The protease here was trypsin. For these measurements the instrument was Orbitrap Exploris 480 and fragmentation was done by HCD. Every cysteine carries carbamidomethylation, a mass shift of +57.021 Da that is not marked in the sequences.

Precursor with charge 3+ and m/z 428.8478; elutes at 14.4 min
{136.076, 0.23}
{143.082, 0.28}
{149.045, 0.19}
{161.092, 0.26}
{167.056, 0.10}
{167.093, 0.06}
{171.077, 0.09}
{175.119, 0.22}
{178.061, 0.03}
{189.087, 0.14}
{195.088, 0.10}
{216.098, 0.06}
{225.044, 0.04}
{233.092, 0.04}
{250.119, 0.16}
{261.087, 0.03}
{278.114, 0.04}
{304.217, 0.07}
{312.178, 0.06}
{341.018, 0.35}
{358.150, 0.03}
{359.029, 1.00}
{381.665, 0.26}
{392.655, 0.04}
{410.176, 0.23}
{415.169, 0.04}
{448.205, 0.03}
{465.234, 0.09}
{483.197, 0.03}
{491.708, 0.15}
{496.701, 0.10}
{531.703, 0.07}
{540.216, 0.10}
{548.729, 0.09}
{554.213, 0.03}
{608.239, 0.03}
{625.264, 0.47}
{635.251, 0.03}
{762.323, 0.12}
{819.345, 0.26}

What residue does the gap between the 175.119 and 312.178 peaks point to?
A difference of 137.059 is observed; it matches histidine (H), residue mass 137.059.

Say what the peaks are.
{"175.119": "y1", "312.178": "y2", "465.234": "y3", "625.264": "y4", "762.323": "y5", "381.665": "y5++", "819.345": "y6", "410.176": "y6++", "491.708": "y7++", "548.729": "y8++", "189.087": "b2", "448.205": "y3-NH3", "608.239": "y4-NH3", "483.197": "y7-NH3++", "540.216": "y8-NH3++", "171.077": "b2-H2O", "161.092": "a2", "167.093": "internal-GH-CO", "195.088": "internal-GH", "216.098": "internal-TN", "250.119": "internal-NY-CO", "278.114": "internal-NY", "358.150": "internal-YGH", "136.076": "immonium Y"}

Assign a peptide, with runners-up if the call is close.
STNYGHCH(ox)HR
Assignment confidence: highly likely, 85%
Runners-up: nothing close